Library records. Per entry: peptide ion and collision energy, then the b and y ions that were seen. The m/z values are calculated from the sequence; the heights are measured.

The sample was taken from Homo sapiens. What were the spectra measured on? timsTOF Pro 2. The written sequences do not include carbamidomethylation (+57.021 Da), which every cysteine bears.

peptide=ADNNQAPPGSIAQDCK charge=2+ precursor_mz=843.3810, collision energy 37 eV
	301.11 | 0.771 [b3]
	307.14 | 0.914 [y2]
	415.16 | 0.586 [b4]
	422.17 | 0.814 [y3]
	543.22 | 0.400 [b5]
	550.23 | 0.371 [y4]
	614.25 | 1.000 [b6]
	621.27 | 0.743 [y5]
	734.35 | 0.300 [y6]
	821.38 | 0.543 [y7]
	878.40 | 0.628 [y8]
	975.46 | 0.443 [y9]
	1072.51 | 0.171 [y10]
	1143.55 | 0.143 [y11]

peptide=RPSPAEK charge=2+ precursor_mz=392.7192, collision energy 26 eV
	254.16 | 0.696 [b2]
	276.16 | 0.554 [y2]
	341.19 | 0.598 [b3]
	438.25 | 0.554 [b4]
	444.25 | 0.337 [y4]
	509.28 | 1.000 [b5]
	531.28 | 0.283 [y5]
	628.33 | 0.554 [y6]
	638.33 | 0.641 [b6]

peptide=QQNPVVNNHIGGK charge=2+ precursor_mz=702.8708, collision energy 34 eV
	371.17 | 0.906 [b3]
	374.24 | 0.887 [y4]
	625.34 | 0.434 [y6]
	739.38 | 0.679 [y7]
	838.45 | 1.000 [y8]
	1034.57 | 0.906 [y10]

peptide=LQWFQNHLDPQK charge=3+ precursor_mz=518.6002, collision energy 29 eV
	242.15 | 0.475 [b2]
	244.13 | 0.043 [y4 2+]
	275.17 | 0.148 [y2]
	369.20 | 0.132 [y6 2+]
	372.22 | 1.000 [y3]
	426.22 | 0.241 [y7 2+]
	487.25 | 0.490 [y4]
	490.25 | 0.284 [y8 2+]
	534.27 | 0.097 [b8 2+]
	563.79 | 0.825 [y9 2+]
	575.30 | 0.140 [b4]
	591.79 | 0.144 [b9 2+]
	600.34 | 0.272 [y5]
	640.31 | 0.167 [b10 2+]
	656.83 | 0.747 [y10 2+]
	720.85 | 0.237 [y11 2+]
	737.39 | 0.253 [y6]
	817.40 | 0.136 [b6]
	851.44 | 0.272 [y7]
	954.46 | 0.136 [b7]
	979.50 | 0.253 [y8]
	1126.56 | 0.171 [y9]

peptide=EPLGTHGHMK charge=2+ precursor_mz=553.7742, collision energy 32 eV
	227.10 | 0.303 [b2]
	278.15 | 0.549 [y2]
	397.21 | 0.180 [b4]
	415.21 | 0.082 [y3]
	472.23 | 0.828 [y4]
	609.29 | 0.623 [y5]
	635.31 | 0.312 [b6]
	692.34 | 0.082 [b7]
	710.34 | 0.312 [y6]
	767.36 | 1.000 [y7]
	829.40 | 0.082 [b8]
	880.45 | 0.762 [y8]
	960.44 | 0.082 [b9]
	977.50 | 0.205 [y9]

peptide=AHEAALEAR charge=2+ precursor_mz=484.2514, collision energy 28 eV
	209.10 | 0.402 [b2]
	246.16 | 0.299 [y2]
	338.15 | 0.394 [b3]
	409.18 | 0.339 [b4]
	480.22 | 0.260 [b5]
	488.28 | 0.094 [y4]
	559.32 | 0.417 [y5]
	593.30 | 0.102 [b6]
	630.36 | 0.457 [y6]
	759.40 | 1.000 [y7]
	896.46 | 0.087 [y8]

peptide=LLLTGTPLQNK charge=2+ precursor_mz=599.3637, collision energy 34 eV
	227.18 | 0.122 [b2]
	261.16 | 0.800 [y2]
	389.21 | 0.133 [y3]
	502.30 | 0.433 [y4]
	599.35 | 1.000 [y5]
	599.38 | 0.489 [b6]
	696.43 | 0.300 [b7]
	700.40 | 0.122 [y6]
	757.42 | 0.656 [y7]
	858.47 | 0.411 [y8]
	971.55 | 0.267 [y9]

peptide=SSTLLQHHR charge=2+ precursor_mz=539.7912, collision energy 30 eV
	276.12 | 0.793 [b3]
	312.18 | 0.428 [y2]
	389.20 | 0.730 [b4]
	449.24 | 0.841 [y3]
	502.29 | 0.492 [b5]
	577.30 | 1.000 [y4]
	690.38 | 1.000 [y5]
	803.46 | 0.349 [y6]
	904.51 | 0.175 [y7]

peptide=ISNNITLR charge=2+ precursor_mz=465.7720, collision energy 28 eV
	288.20 | 0.252 [y2]
	389.25 | 0.537 [y3]
	429.21 | 0.390 [b4]
	502.33 | 1.000 [y4]
	542.29 | 0.187 [b5]
	616.38 | 0.593 [y5]
	730.42 | 0.447 [y6]
	817.45 | 0.992 [y7]

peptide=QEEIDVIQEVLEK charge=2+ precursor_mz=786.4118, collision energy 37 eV
	258.11 | 0.478 [b2]
	387.15 | 1.000 [b3]
	389.24 | 0.985 [y3]
	488.31 | 0.870 [y4]
	500.24 | 0.696 [b4]
	615.26 | 0.159 [b5]
	617.35 | 0.493 [y5]
	745.41 | 0.696 [y6]
	827.41 | 0.725 [b7]
	858.49 | 0.435 [y7]
	957.56 | 0.667 [y8]
	1072.59 | 0.623 [y9]
	1084.52 | 0.159 [b9]
	1185.67 | 0.174 [y10]
	1314.72 | 0.319 [y11]